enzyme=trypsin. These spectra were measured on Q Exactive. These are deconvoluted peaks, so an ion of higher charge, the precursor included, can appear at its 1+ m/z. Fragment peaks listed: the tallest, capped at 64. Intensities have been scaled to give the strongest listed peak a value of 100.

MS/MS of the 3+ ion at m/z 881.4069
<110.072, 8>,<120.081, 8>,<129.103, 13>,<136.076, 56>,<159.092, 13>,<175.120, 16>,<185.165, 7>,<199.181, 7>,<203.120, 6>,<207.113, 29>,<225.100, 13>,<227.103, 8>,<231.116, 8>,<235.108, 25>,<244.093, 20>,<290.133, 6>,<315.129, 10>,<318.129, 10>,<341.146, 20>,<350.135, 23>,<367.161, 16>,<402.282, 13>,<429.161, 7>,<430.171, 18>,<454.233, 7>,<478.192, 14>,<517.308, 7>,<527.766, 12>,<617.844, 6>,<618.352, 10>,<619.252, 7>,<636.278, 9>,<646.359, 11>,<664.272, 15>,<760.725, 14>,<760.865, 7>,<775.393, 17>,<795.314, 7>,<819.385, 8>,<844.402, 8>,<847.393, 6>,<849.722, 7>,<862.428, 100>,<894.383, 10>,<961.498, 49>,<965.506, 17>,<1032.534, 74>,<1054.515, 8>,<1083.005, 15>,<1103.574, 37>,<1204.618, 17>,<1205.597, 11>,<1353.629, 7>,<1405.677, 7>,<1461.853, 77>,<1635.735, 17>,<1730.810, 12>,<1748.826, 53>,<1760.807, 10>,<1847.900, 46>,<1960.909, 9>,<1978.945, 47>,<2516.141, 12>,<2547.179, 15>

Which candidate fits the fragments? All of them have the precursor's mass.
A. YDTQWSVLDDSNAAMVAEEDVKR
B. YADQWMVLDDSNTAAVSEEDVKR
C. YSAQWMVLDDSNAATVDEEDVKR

Candidate B: YADQWMVLDDSNTAAVSEEDVKR. Per candidate, the matched b and y ions number 5 for A, 23 for B and 6 for C.

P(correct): 99%
What each peak is: 862.428 = y(7) | 1032.534 = y(9) | 136.076 = immonium Y | 1748.826 = y(16) | 961.498 = y(8) | 1978.945 = y(18) | 1847.900 = y(17) | 1103.574 = y(10) | 207.113 = a(2) | 235.108 = b(2) | 350.135 = b(3) | 244.093 = DQ internal | 430.171 = DQW internal | 1204.618 = y(11) | 1635.735 = y(15) | 775.393 = y(6) | 175.120 = y(1) | 664.272 = b(5) | 1083.005 = y(19)^2 | 478.192 = b(4) | 159.092 = immonium W | 402.282 = y(3) | 1730.810 = y(16)-H2O | 646.359 = y(5) | 894.383 = b(7) | 318.129 = WM internal | 315.129 = ADQ internal | 636.278 = a(5) | 1960.909 = y(18)-H2O | 231.116 = MV internal | 795.314 = b(6) | 760.865 = y(14)^2 | 1405.677 = y(13) | 517.308 = y(4) | 290.133 = WM-CO internal | 203.120 = MV-CO internal